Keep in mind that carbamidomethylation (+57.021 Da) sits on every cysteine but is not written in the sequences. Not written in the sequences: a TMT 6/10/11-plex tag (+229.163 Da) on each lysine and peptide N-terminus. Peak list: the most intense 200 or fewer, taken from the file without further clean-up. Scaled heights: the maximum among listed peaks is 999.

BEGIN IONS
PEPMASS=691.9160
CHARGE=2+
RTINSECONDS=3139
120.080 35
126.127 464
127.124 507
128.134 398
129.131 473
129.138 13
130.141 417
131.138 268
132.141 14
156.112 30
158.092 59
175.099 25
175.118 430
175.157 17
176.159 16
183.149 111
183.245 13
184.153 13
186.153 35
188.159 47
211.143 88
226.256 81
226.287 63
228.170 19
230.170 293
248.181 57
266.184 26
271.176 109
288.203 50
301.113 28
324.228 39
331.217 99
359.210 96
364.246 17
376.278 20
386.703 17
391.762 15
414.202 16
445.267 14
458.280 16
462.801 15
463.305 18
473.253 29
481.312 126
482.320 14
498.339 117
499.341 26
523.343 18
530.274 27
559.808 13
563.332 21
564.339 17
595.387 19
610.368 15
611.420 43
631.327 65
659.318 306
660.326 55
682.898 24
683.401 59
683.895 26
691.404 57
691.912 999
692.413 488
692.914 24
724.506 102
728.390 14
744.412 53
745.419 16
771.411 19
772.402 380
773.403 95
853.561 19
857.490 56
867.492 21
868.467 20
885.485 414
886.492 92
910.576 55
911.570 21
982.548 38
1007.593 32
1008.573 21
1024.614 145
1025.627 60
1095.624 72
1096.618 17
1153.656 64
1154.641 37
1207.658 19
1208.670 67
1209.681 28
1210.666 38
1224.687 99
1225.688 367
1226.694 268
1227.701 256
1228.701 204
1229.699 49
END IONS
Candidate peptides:
- ENGELLPILR: 0.99
Calculated mass: 1381.8132 Da
Share of listed intensity explained: 76%
Bonds covered: 9 of 9
Organism: Homo sapiens
Precursor neutral mass: 1381.817 Da
Residues whose order the peaks leave open: none
Fragment annotation: 691.912 precursor²⁺; 127.124 tag reporter; 692.413 precursor²⁺ isotope; 129.131 tag reporter; 126.127 tag reporter; 175.118 y1; 130.141 tag reporter; 885.485 b6; 128.134 tag reporter; 772.402 b5; 659.318 b4; 230.170 intact tag; 131.138 tag reporter; 1024.614 y9; 481.312 y4-NH3; 498.339 y4; 183.149 int LP-CO; 271.176 y2-NH3; 724.506 y6; 331.217 a1; 359.210 b1; 773.403 b5 isotope; 886.492 b6 isotope; 211.143 int LP; 1095.624 b8; 631.327 a4; 158.092 y1-NH3; 683.401 precursor-NH3²⁺; 857.490 a6; 660.326 b4 isotope; 910.576 y8; 744.412 a5; 288.203 y2; 611.420 y5; 324.228 int LLP; 982.548 b7; 1007.593 y9-NH3; 473.253 b2; 301.113 int NGE; 530.274 b3; 499.341 y4 isotope; 692.914 precursor²⁺ 2nd isotope; 868.467 b6-NH3; 745.419 a5 isotope; 482.320 y4-NH3 isotope; 132.141 tag reporter isotope; 184.153 int LP-CO isotope; 129.138 tag reporter

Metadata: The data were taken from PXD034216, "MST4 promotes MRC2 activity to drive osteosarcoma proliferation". The sample was taken from Homo sapiens. For digestion, trypsin was used. Mass spectrometer: Orbitrap Fusion. Fragmentation method: HCD.